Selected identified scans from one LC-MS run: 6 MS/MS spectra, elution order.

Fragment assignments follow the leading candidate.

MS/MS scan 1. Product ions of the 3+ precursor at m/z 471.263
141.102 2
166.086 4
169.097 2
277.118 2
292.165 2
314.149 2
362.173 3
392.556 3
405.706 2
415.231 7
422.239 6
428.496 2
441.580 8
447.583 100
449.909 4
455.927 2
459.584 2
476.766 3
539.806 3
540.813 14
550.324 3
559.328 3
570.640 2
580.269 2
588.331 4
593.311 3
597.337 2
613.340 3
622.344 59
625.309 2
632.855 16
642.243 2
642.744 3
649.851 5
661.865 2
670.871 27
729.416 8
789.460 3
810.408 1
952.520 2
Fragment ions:
  141.102 a2
  166.086 y1
  169.097 b2
  277.118 y2-H2O
  292.165 int(YK)
  314.149 b3-H2O
  415.231 y9+++
  447.583 y10+++
  476.766 y7++
  540.813 y8++
  550.324 b9-H2O++
  559.328 b9++
  613.340 y9-H2O++
  622.344 y9++
  661.865 y10-H2O++
  670.871 y10++
  789.460 y6
  952.520 y7
Best candidate: APYKYPRKIEF
ID confidence: 99%
Alternative assignments: none close
Formula: C69H102N16O16

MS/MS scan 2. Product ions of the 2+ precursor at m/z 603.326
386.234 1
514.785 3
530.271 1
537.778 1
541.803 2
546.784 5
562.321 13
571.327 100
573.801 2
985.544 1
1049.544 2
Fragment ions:
  530.271 b4
  537.778 b8++
  571.327 prec-CH4SO++
  985.544 y8-CH4SO
  1049.544 y8
Best candidate: RPFERIM[Oxidation]QL
ID confidence: 90%
Alternative assignments: none close
Formula: C53H88N16O14S

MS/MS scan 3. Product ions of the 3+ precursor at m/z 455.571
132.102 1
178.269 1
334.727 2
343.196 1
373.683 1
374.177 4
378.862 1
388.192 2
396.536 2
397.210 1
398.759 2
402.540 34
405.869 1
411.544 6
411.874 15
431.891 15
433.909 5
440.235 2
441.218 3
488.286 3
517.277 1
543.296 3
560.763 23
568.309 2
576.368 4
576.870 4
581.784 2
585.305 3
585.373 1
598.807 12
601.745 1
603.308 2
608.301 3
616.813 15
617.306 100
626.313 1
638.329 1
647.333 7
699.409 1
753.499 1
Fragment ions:
  132.102 y1
  431.891 y10+++
  517.277 y8++
  560.763 b9++
  598.807 y9++
  608.301 b10-H2O++
  617.306 b5
  638.329 y10-H2O++
  647.333 y10++
Best candidate: APYERRAM[Oxidation]ELL
ID confidence: 99%
Alternative assignments: none close
Formula: C59H97N17O18S

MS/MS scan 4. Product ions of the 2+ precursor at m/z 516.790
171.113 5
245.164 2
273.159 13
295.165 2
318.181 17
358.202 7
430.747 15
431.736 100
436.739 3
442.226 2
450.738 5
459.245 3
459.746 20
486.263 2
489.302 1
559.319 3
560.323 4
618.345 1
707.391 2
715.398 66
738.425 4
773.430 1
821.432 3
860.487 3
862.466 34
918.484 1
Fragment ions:
  171.113 b2
  318.181 b3
  358.202 y7++
  431.736 y8++
  489.302 y5
  618.345 y6
  715.398 y7
  862.466 y8
Best candidate: AVFPEGALTK
ID confidence: 90%
Alternative assignments: none close
Formula: C48H77N11O14

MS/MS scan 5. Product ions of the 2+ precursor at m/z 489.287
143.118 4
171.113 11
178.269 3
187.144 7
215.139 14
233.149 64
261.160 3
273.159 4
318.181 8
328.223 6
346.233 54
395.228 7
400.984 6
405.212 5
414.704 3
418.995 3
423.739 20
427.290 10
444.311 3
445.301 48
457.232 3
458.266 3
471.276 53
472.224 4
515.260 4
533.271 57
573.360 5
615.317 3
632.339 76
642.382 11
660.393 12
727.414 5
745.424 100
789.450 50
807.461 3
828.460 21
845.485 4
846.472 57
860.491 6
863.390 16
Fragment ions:
  143.118 a2
  171.113 b2
  215.139 y2-H2O
  233.149 y2
  318.181 b3
  328.223 y3-H2O
  346.233 y3
  405.212 b4
  427.290 y4-H2O
  445.301 y4
  515.260 b5-H2O
  533.271 b5
  573.360 y5
  615.317 b6-NH3
  632.339 b6
  642.382 y6-H2O
  660.393 y6
  727.414 b7-H2O
  745.424 b7
  789.450 y7-H2O
  807.461 y7
  828.460 b8-H2O
  846.472 b8
  860.491 y8-H2O
Best candidate: VAFSQVLTI
ID confidence: 99%
Alternative assignments: none close
Formula: C46H76N10O13

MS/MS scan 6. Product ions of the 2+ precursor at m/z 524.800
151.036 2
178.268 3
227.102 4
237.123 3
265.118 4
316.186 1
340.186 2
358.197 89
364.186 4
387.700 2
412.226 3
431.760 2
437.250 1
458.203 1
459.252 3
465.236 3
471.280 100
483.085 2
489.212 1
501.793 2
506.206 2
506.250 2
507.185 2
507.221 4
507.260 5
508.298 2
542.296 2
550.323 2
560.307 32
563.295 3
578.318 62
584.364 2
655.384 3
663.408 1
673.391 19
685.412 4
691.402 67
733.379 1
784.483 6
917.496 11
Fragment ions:
  227.102 int(PE)
  237.123 a2
  265.118 b2
  340.186 y3-H2O
  358.197 y3
  364.186 b3
  465.236 b4
  471.280 y4
  550.323 a5
  560.307 b5-H2O
  578.318 b5
  584.364 y5
  663.408 a6
  673.391 b6-H2O
  685.412 y6
  691.402 b6
  784.483 y7
  917.496 b8
Best candidate: TYVTILPEL
ID confidence: 99%
Alternative assignments: none close
Formula: C50H81N9O15

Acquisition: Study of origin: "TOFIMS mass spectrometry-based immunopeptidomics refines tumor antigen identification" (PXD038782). The material is from Homo sapiens. Recorded for this sample: extract: HLA ligand immunoaffinity purification; method: Orbitrap Fusion Lumos DDA. Protease digestion: not performed. The experiment used CID for fragmentation.